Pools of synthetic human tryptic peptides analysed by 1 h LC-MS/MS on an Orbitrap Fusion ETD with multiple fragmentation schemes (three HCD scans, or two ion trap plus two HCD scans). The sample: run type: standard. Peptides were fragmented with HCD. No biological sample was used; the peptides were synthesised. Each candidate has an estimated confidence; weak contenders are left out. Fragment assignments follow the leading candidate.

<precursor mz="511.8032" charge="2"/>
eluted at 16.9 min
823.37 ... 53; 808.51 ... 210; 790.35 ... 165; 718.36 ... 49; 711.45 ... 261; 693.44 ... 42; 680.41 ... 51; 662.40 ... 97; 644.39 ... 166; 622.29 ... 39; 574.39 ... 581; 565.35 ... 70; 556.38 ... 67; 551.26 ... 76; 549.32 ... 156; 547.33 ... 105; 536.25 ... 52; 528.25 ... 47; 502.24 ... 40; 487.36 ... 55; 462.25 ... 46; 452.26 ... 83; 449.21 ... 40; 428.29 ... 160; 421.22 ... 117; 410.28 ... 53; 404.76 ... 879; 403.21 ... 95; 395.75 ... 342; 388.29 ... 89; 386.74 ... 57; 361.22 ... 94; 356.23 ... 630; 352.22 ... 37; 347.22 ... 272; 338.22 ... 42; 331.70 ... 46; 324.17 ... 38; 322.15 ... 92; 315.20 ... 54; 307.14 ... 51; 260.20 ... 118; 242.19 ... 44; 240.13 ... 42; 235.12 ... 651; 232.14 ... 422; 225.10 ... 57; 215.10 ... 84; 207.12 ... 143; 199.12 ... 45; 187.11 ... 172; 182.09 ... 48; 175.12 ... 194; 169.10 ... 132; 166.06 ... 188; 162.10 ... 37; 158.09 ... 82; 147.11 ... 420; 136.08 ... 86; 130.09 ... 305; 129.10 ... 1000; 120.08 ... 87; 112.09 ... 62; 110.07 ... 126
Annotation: 110.07 imm. H | 129.10 y_1-H2O | 130.09 y_1-NH3 | 147.11 y_1 | 187.11 a_2 | 207.12 internal-PH-CO | 215.10 b_2 | 225.10 internal-HS | 235.12 internal-PH | 242.19 y_2-H2O | 260.20 y_2 | 315.20 internal-SVK | 322.15 internal-PHS | 324.17 internal-HSV | 347.22 y_6-H2O^2 | 356.23 y_6^2 | 388.29 y_3 | 395.75 y_7-H2O^2 | 404.76 y_7^2 | 421.22 a_4 | 428.29 internal-SVKI | 449.21 b_4 | 452.26 internal-HSVK | 487.36 y_4 | 536.25 b_5 | 549.32 internal-PHSVK | 556.38 y_5-H2O | 574.39 y_5 | 662.40 internal-PHSVKI | 693.44 y_6-H2O | 711.45 y_6 | 808.51 y_7
What it could be:
#1 VDPHSVKIK, probability 99%
Mods: none
Calculated mass: 1021.5920 Da
Mass error: -0.2 ppm
Explained intensity: 73%
Bonds covered: 7 of 8
Measured neutral mass: 1021.592 Da
Order not shown by the fragments: V1-D2